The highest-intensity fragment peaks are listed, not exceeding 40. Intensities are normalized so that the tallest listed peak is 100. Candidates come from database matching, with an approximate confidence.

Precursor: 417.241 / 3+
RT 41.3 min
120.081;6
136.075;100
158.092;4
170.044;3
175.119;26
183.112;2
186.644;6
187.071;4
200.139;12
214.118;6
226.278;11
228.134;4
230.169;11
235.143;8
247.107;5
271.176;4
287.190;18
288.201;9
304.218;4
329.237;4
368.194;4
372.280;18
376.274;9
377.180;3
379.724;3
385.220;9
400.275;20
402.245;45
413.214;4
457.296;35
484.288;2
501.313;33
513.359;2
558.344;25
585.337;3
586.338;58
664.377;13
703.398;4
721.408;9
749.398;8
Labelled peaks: y(1) 175.119 | y(2) 288.201 | y(3) 402.245 | y(4) 501.313 | y(5) 664.377 | b(1) 287.190 | b(2) 400.275 | b(3) 457.296 | b(4) 586.338 | b(5) 749.398 | y(1)-NH3 158.092 | y(2)-NH3 271.176 | y(3)-NH3 385.220 | y(4)-NH3 484.288 | a(2) 372.280 | a(4) 558.344 | a(5) 721.408 | internal GE 187.071 | internal NI-CO 200.139 | internal VN 214.118 | internal NI 228.134 | internal YVN 377.180 | imm. Y 136.075 | intact tag 230.169
Possible sequences:
- [TMT6plex]-GIGEYVNIR	firm
Modifications: a TMT 6/10/11-plex tag on the N-terminus; Chemical formula: C53[13C]4H93N14[15N]O16; Matched intensity: 86%; Bonds covered: 8 of 8; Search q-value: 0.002; Protein: Pre-mRNA-splicing factor ATP-dependent RNA helicase PRP16 (DHX38, Q92620); Position in protein: 1086-1094; Neutral mass: 1248.701 Da

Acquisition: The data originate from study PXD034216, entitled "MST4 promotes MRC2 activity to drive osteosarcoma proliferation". organism=Homo sapiens. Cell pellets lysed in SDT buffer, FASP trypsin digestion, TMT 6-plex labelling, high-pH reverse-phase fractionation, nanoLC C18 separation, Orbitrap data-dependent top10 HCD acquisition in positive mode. Sample details: strain: SaOS-2; material: osteosarcoma cells; tmt mix: MST4 overexpression and empty vector control, three replicates each. Proteins were subjected to digestion with trypsin. Fragment spectra were generated by HCD and measured on Orbitrap Fusion.